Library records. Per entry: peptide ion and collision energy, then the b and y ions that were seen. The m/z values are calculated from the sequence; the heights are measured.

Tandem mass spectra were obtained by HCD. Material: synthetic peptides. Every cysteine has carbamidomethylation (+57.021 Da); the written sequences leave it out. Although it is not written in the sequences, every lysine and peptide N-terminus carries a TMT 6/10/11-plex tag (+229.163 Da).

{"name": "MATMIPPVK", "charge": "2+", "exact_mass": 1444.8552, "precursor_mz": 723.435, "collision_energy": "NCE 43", "Mz": [335.228, 361.211, 376.276, 432.248, 475.344, 533.295, 572.397, 664.336, 669.450, 777.420, 782.534], "RelativeIntensity": [20, 350, 430, 300, 80, 749, 430, 679, 999, 190, 30], "label": ["y4 2+", "b1", "y1", "b2", "y2", "b3", "y3", "b4", "y4", "b5", "y5"]}

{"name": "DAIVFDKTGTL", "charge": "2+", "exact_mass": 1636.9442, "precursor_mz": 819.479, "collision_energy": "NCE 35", "Mz": [345.197, 416.234, 529.318, 624.374, 628.387, 674.897, 703.408, 748.477, 753.932, 775.455, 863.504, 890.482, 1010.572, 1109.640, 1222.724, 1293.762], "RelativeIntensity": [719, 799, 999, 420, 609, 270, 230, 829, 290, 210, 210, 709, 400, 430, 130, 180], "label": ["b1", "b2", "b3", "b7 2+", "b4", "b8 2+", "b9 2+", "y5", "b10 2+", "b5", "y6", "b6", "y7", "y8", "y9", "y10"]}

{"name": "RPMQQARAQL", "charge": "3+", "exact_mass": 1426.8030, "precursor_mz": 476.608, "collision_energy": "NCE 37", "Mz": [132.102, 193.639, 307.686, 371.715, 386.271, 435.745, 471.263, 558.336, 584.832, 614.365, 686.394, 814.453, 1042.546], "RelativeIntensity": [580, 290, 193, 419, 129, 709, 999, 677, 451, 226, 709, 387, 226], "label": ["y1", "b1 2+", "b3 2+", "b4 2+", "b1", "b5 2+", "b6 2+", "y5", "b8 2+", "b3", "y6", "y7", "y9"]}

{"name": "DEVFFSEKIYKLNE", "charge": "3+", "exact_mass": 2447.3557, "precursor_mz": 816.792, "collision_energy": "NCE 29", "Mz": [345.197, 474.240, 573.308, 683.429, 720.377, 720.892, 732.445, 747.950, 777.434, 791.466, 858.966, 865.000, 867.445, 895.509, 938.535, 954.477, 988.069, 1008.593, 1052.590, 1083.520], "RelativeIntensity": [721, 869, 629, 999, 648, 648, 537, 203, 832, 555, 351, 444, 370, 685, 721, 148, 425, 370, 481, 259], "label": ["b1", "b2", "b3", "y7 2+", "b4", "b8 2+", "y4", "y8 2+", "b9 2+", "y9 2+", "b10 2+", "y10 2+", "b5", "y5", "y11 2+", "b6", "y12 2+", "y6", "y13 2+", "b7"]}